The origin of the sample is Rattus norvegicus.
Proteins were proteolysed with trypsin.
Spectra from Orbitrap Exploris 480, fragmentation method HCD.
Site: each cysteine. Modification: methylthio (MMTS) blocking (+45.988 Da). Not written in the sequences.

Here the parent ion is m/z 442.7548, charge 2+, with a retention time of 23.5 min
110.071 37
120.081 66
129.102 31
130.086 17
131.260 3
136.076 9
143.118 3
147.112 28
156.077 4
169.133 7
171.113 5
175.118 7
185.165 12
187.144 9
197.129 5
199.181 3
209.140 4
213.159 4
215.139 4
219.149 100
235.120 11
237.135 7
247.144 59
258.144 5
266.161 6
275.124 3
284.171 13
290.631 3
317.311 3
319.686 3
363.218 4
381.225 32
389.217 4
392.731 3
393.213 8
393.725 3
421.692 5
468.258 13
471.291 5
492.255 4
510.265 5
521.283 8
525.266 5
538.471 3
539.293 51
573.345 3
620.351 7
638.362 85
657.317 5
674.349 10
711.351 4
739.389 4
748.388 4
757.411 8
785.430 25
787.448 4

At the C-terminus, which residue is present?
K = lysine.

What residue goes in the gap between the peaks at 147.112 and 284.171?
Observed difference: 137.059. Matching residue: histidine (H). Residue mass: 137.059.

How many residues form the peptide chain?
Its length is 8 residues.

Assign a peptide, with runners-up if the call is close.
VFVASPHK - very high, 99%

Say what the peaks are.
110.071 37 Imm-H
120.081 66 Imm-F
129.102 31 y(1)-H2O
130.086 17 y(1)-NH3
131.260 3 none
136.076 9 none
143.118 3 int(VA-CO)
147.112 28 y(1)
156.077 4 none
169.133 7 none
171.113 5 int(VA)
175.118 7 none
185.165 12 none
187.144 9 none
197.129 5 none
199.181 3 none
209.140 4 none
213.159 4 none
215.139 4 none
219.149 100 a(2)
235.120 11 int(PH)
237.135 7 none
247.144 59 b(2)
258.144 5 int(VAS)
266.161 6 y(2)-H2O
275.124 3 none
284.171 13 y(2)
290.631 3 none
317.311 3 none
319.686 3 y(6)(2+)
363.218 4 none
381.225 32 y(3)
389.217 4 none
392.731 3 none
393.213 8 none
393.725 3 none
421.692 5 none
468.258 13 y(4)
471.291 5 none
492.255 4 none
510.265 5 none
521.283 8 y(5)-H2O
525.266 5 none
538.471 3 none
539.293 51 y(5)
573.345 3 none
620.351 7 y(6)-H2O
638.362 85 y(6)
657.317 5 none
674.349 10 none
711.351 4 none
739.389 4 none
748.388 4 none
757.411 8 none
785.430 25 y(7)
787.448 4 none